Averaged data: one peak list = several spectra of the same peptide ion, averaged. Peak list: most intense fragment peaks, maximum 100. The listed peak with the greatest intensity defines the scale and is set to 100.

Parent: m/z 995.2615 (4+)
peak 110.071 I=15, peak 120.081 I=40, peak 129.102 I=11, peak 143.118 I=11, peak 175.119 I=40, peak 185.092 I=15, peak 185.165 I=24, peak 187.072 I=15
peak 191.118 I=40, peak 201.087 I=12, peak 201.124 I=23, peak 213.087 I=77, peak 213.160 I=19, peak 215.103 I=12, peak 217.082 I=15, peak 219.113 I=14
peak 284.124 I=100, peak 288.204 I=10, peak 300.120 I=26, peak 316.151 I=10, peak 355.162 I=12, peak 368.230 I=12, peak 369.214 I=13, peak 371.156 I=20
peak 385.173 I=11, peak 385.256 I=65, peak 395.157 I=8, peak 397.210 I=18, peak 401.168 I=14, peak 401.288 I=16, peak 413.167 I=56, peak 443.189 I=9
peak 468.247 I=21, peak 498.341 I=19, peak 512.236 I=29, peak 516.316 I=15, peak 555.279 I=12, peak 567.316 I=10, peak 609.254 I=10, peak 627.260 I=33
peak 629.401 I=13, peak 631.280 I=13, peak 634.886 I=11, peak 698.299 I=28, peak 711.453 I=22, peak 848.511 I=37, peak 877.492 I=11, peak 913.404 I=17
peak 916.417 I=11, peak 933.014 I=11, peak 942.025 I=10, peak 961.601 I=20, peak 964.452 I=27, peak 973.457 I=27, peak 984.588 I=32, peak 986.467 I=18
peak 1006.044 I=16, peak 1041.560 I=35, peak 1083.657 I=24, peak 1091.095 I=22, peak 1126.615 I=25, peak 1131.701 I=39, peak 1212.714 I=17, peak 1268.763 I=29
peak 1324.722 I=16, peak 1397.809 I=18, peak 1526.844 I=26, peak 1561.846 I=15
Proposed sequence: AFPDAEVDAVDISPDALAVAEQNIEEHGLIHNVIPIR
Match probability: 0.99
Molecular formula: C176H277N47O58 | Monoisotopic mass: 3977.0171 Da | Intensity explained: 76% | Bonds covered: 20 of 36 | Order taken from the database: A1-F2, P3-E6, V7-A9, V10-S13, P14-L17, E21-Q22, N23-I24, G28-L29, N32-V33
Fragment annotation: 284.12 -> internal-PDA; 213.09 -> internal-PD; 385.26 -> y3; 413.17 -> internal-PDAE; 175.12 -> y1; 191.12 -> a2; 120.08 -> immonium F; 1131.70 -> y10; 848.51 -> y7; 1041.56 -> y18^2+; 627.26 -> internal-PDAEVD; 1268.76 -> y11; 512.24 -> internal-PDAEV; 1526.84 -> y13; 300.12 -> internal-SPD; 1126.62 -> y20^2+; 185.17 -> internal-VI-CO; 201.12 -> internal-IS; 711.45 -> y6; 1091.10 -> y19^2+; 468.25 -> internal-PDALA; 371.16 -> internal-SPDA; 961.60 -> y8; 213.16 -> internal-VI; 498.34 -> y4; 1397.81 -> y12; 397.21 -> internal-PDAL; 1324.72 -> y24^2+; 1006.04 -> y17^2+; 185.09 -> internal-SP; 110.07 -> immonium H; 187.07 -> internal-DA; 219.11 -> b2; 401.17 -> internal-DAVD; 631.28 -> b6; 201.09 -> internal-AE; 368.23 -> y3-NH3; 215.10 -> internal-VD; 916.42 -> b9; 933.01 -> y16-NH3^2+; 634.89 -> y11^2+; 877.49 -> y15^2+; 316.15 -> internal-DIS; 567.32 -> internal-PDALAV; 288.20 -> y2; 443.19 -> internal-AEQN

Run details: Taxon: Escherichia coli. Fragmentation technique: HCD.